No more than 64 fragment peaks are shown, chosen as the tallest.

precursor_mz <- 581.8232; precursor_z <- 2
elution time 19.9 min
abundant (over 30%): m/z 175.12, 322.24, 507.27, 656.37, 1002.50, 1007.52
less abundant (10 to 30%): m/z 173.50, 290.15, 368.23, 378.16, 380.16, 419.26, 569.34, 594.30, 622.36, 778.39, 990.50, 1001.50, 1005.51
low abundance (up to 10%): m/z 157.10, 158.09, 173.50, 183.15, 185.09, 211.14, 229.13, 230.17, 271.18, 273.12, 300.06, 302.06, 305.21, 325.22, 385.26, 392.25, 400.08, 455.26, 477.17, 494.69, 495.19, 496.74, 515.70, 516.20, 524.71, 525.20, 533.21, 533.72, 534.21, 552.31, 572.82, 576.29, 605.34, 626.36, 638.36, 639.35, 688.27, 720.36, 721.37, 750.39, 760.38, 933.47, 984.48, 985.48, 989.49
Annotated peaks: y1 +R = 175.12, y3 +PL = 385.26, y5 +PS = 569.34, y6 +S = 656.37, b1 +(+304.21)-S = 392.25, b2 +D = 507.27, b3 +S = 594.30, b5 +PS = 778.39, y1-17 = 158.09, y2-17 = 271.18, y3-17 = 368.23, y4-17 = 455.26, y5-17 = 552.31, y6-18 = 638.36, y6-17 = 639.35, b3-18 = 576.29, b5-18 = 760.38, a5 = 750.39, precursor-18^2 = 572.82, int SP-28 = 157.10, int PL-28 = 183.15, int SP = 185.09, int PL = 211.14, whole tag = 305.21
Peptide: (+304.21)-SDSPSPLR (probable, 95%)
Modified residues: a TMTpro tag on the N-terminus | Mass error: +0.3 ppm | Matched intensity: 47% | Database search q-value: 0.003 | From protein: T-complex 11 like 1 (Tcp11l1, A0A8I5ZPS2) | Species: Rattus norvegicus | Neutral mass: 1161.632 Da | Residues whose order the peaks leave open: P4-S5, P6-L7

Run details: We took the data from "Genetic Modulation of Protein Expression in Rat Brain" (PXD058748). The sample under study is from Rattus norvegicus. Experimental condition: material: whole brain. Digestion of the proteins employed trypsin. The spectra come from Orbitrap Fusion, and fragmentation was by HCD.